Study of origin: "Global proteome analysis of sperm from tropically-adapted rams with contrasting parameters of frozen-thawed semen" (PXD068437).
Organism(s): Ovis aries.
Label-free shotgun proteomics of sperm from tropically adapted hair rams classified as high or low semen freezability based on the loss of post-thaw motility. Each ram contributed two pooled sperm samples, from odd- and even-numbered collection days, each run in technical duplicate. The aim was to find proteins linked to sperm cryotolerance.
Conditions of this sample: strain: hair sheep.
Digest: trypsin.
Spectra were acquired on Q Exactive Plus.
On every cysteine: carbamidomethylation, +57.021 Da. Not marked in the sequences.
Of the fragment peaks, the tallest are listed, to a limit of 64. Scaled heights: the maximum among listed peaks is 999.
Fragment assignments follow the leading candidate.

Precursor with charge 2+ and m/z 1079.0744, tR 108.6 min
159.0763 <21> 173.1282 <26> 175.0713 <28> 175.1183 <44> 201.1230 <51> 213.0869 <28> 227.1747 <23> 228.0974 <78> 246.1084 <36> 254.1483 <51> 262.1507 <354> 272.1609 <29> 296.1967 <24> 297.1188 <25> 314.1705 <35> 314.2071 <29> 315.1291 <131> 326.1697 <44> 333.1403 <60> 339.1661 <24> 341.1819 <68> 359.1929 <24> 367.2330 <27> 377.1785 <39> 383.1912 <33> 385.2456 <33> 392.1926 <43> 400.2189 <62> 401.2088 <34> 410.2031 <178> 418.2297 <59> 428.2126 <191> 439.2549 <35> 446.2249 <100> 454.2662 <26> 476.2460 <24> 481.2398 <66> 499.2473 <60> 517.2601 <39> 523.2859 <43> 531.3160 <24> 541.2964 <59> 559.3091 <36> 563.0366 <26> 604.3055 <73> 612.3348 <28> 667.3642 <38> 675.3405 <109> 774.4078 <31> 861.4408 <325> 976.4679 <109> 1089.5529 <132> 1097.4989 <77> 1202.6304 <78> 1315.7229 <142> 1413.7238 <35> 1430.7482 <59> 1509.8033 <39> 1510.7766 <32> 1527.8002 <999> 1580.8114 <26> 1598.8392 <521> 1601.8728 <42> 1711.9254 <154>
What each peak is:
y1+ +R 175.1183
y2+ +S 262.1507
y3+ +D 377.1785
y4+ +V 476.2460
y6+ +GA 604.3055
y7+ +A 675.3405
y8+ +V 774.4078
y9+ +S 861.4408
y10+ +D 976.4679
y11+ +L 1089.5529
y12+ +L 1202.6304
y13+ +L 1315.7229
y14+ +D 1430.7482
y15+ +P 1527.8002
y16+ +A 1598.8392
y17+ +I 1711.9254
b2+ +SS 175.0713
b3+ +A 246.1084
b4+ +S 333.1403
b5+ +L 446.2249
b6+ +I 559.3091
y14-NH3+ 1413.7238
y15-H2O+ 1509.8033
y15-NH3+ 1510.7766
b3-H2O+ 228.0974
b4-H2O+ 315.1291
b5-H2O+ 428.2126
b6-H2O+ 541.2964
b7-H2O+ 612.3348
a5+ 418.2297
a6+ 531.3160
internal SA 159.0763
internal SL-CO 173.1282
internal SL 201.1230
internal PD 213.0869
internal LI 227.1747
internal ASL-H2O 254.1483
internal ASL 272.1609
internal SLI-H2O 296.1967
internal SLI 314.2071
internal PDL 326.1697
internal SASL 359.1929
internal ASLI 385.2456
internal PDLL 439.2549
internal PDLLLD 667.3642
Proposed sequence: SSASLIAPDLLLDSVAGAVDSR (confidence 0.99)
Calculated monoisotopic mass: 2156.1325 Da | Precursor error: +0.8 ppm | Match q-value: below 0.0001 | Taxon: Ovis aries | Order taken from the database: G17-A18